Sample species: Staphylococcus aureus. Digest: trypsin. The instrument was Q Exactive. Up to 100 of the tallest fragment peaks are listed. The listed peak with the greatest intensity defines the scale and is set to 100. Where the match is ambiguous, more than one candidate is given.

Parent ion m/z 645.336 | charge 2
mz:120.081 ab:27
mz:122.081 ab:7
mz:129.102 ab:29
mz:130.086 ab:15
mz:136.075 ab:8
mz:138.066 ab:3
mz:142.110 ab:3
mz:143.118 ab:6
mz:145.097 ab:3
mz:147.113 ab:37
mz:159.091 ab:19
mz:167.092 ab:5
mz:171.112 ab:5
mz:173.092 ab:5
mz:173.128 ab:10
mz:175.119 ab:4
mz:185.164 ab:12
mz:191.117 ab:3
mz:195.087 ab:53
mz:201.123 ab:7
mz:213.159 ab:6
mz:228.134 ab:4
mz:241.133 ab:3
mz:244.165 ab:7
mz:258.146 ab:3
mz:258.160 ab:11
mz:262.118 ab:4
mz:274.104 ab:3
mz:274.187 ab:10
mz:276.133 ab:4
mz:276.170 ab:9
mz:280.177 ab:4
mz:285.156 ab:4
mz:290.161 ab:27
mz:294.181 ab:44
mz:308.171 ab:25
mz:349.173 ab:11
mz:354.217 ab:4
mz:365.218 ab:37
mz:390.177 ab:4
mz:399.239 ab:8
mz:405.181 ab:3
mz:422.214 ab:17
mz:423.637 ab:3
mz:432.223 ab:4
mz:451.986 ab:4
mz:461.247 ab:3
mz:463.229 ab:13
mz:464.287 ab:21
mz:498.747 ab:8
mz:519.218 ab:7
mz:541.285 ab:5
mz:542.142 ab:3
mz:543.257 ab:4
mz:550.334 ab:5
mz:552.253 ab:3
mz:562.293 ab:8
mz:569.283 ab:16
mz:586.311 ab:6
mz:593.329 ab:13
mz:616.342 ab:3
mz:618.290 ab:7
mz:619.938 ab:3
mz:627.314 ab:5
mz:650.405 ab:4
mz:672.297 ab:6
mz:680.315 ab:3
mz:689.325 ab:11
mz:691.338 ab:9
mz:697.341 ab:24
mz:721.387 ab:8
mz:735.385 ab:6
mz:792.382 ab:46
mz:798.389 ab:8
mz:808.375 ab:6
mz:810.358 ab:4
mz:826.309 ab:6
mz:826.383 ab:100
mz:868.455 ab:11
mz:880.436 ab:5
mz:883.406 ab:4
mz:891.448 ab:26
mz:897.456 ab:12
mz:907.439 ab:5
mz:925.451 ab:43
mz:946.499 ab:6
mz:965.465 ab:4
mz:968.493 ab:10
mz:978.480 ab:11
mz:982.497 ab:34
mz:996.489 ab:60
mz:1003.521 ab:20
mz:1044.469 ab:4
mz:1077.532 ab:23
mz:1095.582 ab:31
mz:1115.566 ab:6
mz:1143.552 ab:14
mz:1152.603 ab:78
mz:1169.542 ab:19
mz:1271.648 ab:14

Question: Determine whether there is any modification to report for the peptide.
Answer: No modifications to list.

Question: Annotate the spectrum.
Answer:
147.113: y1
294.181: y2
365.218: y3
464.287: y4
593.329: y5
721.387: y6
868.455: y7
982.497: y8
1095.582: y9
1152.603: y10
195.087: b2
308.171: b3
422.214: b4
569.283: b5
697.341: b6
349.173: b6(2+)
826.383: b7
925.451: b8
463.229: b8(2+)
996.489: b9
498.747: b9(2+)
1143.552: b10
129.102: y1-18
130.086: y1-17
276.170: y2-18
965.465: y8-17
290.161: b3-18
552.253: b5-17
680.315: b6-17
808.375: b7-18
907.439: b8-18
978.480: b9-18
167.092: a2
280.177: a3
541.285: a5
798.389: a7
897.456: a8
968.493: a9
1115.566: a10
143.118: int GI-28
171.112: int GI
228.134: int IN
262.118: int NF
276.133: int FQ
285.156: int GIN
390.177: int NFQ
432.223: int GINF
519.218: int NFQE
120.081: imm F

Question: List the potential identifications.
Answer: HGINFQEVAFK
Confidence: almost certain, 99%

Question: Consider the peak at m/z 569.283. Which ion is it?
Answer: You are looking at b5 at m/z 569.283, which corresponds to the first 5 residues (HGINF), charge 1+.

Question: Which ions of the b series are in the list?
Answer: b2, b3, b4, b5, b6, b7, b8, b9 and b10.